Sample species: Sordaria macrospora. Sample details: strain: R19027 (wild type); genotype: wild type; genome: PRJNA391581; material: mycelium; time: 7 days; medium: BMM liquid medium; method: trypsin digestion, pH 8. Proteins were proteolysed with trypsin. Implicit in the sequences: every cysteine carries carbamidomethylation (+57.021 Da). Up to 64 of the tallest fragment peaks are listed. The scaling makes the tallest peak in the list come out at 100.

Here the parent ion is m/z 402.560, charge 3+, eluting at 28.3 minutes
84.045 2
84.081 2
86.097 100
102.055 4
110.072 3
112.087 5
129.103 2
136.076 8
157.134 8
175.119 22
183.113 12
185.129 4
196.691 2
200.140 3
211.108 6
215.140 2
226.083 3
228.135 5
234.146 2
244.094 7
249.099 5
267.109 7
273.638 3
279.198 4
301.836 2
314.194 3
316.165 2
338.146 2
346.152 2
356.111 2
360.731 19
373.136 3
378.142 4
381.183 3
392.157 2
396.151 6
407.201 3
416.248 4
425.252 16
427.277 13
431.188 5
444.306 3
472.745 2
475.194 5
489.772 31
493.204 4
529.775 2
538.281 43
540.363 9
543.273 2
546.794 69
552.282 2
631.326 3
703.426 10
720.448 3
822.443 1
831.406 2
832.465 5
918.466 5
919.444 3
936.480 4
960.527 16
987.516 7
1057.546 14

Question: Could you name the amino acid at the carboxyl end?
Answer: Arginine (R).

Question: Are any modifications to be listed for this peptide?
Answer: The answer is no.

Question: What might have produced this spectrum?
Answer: LNEEYILRR, 99%

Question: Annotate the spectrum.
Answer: 175.119 -> y1 +R, 444.306 -> y3 +LR, 279.198 -> y4²⁺ +I, 720.448 -> y5 +Y, 360.731 -> y5²⁺, 425.252 -> y6²⁺ +E, 489.772 -> y7²⁺ +E, 546.794 -> y8²⁺ +N, 228.135 -> b2 +LN, 314.194 -> y2-NH3, 427.277 -> y3-NH3, 540.363 -> y4-NH3, 703.426 -> y5-NH3, 832.465 -> y6-NH3, 416.248 -> y6-H2O²⁺, 960.527 -> y7-H2O, 538.281 -> y8-NH3²⁺, 211.108 -> b2-NH3, 200.140 -> a2, 226.083 -> int(NE-H2O), 244.094 -> int(NE), 373.136 -> int(NEE), 84.045 -> E-H2O immonium, 86.097 -> L/I immonium, 102.055 -> E immonium, 112.087 -> R-NH3 immonium, 136.076 -> Y immonium

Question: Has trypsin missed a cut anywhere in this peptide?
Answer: Cleavage did not occur after R8; the total is 1.

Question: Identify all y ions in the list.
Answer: y1, y3, y4, y5, y6, y7 and y8.

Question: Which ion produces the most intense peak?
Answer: m/z 86.097 corresponds to L/I immonium, i.e. the immonium ion of leucine or isoleucine.

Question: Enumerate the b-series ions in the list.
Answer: b2.